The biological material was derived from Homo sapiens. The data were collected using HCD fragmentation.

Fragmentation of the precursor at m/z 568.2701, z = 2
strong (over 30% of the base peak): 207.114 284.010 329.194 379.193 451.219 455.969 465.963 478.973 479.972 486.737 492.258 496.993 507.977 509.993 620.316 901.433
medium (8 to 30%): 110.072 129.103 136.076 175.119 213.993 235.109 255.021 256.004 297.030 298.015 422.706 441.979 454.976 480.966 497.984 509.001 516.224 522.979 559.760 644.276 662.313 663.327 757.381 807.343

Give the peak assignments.
110.072 H immonium
136.076 Y immonium
175.119 y1
207.114 a2
235.109 b2
329.194 y3
379.193 y6^2
422.706 y7^2
451.219 y8^2
486.737 y9^2
492.258 y4
516.224 b5
559.760 p-NH3^2
620.316 y5
644.276 b6
757.381 y6
807.343 b7
901.433 y8

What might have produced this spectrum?
YAGSHQYPGR, near certain, 99%

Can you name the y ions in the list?
y1, y3, y4, y5, y6, y7, y8 and y9.

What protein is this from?
Golgi resident protein GCP60 (ACBD3, Q9H3P7), residues 492 to 501.

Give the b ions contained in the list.
b2, b5, b6 and b7.